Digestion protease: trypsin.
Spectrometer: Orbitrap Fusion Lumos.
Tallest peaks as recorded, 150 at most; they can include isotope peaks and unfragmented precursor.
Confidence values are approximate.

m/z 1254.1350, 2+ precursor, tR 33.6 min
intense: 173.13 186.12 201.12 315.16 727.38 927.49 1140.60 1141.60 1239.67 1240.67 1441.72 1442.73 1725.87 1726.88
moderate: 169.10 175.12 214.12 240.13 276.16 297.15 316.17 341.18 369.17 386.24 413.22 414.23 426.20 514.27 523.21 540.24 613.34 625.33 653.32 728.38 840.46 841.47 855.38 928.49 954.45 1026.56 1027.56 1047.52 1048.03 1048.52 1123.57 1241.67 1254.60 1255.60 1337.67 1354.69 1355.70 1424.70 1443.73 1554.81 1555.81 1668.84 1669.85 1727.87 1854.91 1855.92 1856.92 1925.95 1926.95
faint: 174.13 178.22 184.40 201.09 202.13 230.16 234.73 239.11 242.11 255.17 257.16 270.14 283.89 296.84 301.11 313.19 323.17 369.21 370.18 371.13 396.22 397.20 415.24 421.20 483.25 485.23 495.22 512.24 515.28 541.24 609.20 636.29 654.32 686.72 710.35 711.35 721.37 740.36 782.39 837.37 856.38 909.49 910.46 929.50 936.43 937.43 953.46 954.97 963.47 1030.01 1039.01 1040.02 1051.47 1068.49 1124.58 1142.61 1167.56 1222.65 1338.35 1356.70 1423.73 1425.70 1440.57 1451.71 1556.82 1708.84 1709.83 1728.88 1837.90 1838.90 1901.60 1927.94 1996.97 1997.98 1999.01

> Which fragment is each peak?
169.10 internal-PA | 173.13 a2 | 174.13 a2 M+1 | 175.12 y1 | 186.12 internal-VN-28 | 201.09 internal-AE | 201.12 b2 | 202.13 b2 M+1 | 214.12 internal-VN | 239.11 internal-TH | 240.13 internal-PAA | 276.16 y2 | 297.15 b3-18 | 301.11 internal-EGN | 313.19 internal-VNV | 315.16 b3 | 316.17 b3 M+1 | 369.17 internal-PAAE | 370.18 internal-PAAE M+1 | 386.24 a4 | 396.22 b4-18 | 397.20 b4-17 | 413.22 y3 | 414.23 b4 | 415.24 b4 M+1 | 426.20 internal-PAAEG | 514.27 y4 | 515.28 y4 M+1 | 540.24 internal-PAAEGN | 541.24 internal-PAAEGN M+1 | 613.34 y5 | 710.35 y6-17 | 721.37 y13(2+) | 727.38 y6 | 728.38 y6 M+1 | 782.39 b8 | 840.46 y7 | 841.47 y7 M+1 | 909.49 y8-18 | 910.46 y8-17 | 927.49 y8 | 928.49 y8 M+1 | 929.50 y8 M+2 | 936.43 b10-17 | 953.46 b10 | 954.97 y18-17(2+) | 963.47 y18(2+) | 1026.56 y9 | 1027.56 y9 M+1 | 1039.01 y20-17(2+) | 1047.52 y20(2+) | 1048.03 y20(2+) M+1 | 1048.52 y20(2+) M+2 | 1123.57 y10-17 | 1124.58 y10-17 M+1 | 1140.60 y10 | 1141.60 y10 M+1 | 1142.61 y10 M+2 | 1222.65 y11-17 | 1239.67 y11 | 1240.67 y11 M+1 | 1241.67 y11 M+2 | 1337.67 y12-17 | 1354.69 y12 | 1355.70 y12 M+1 | 1356.70 y12 M+2 | 1423.73 y13-18 | 1424.70 y13-17 | 1425.70 y13-17 M+1 | 1441.72 y13 | 1442.73 y13 M+1 | 1443.73 y13 M+2 | 1554.81 y14 | 1555.81 y14 M+1 | 1556.82 y14 M+2 | 1668.84 y15 | 1669.85 y15 M+1 | 1708.84 y16-17 | 1709.83 y16-17 M+1 | 1725.87 y16 | 1726.88 y16 M+1 | 1727.87 y16 M+2 | 1728.88 y16 M+3 | 1837.90 y17-17 | 1838.90 y17-17 M+1 | 1854.91 y17 | 1855.92 y17 M+1 | 1856.92 y17 M+2 | 1925.95 y18 | 1926.95 y18 M+1 | 1927.94 y18 M+2 | 1996.97 y19 | 1997.98 y19 M+1

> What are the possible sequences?
TVNVPAAEGNISDVNVSINVTHTR 0.99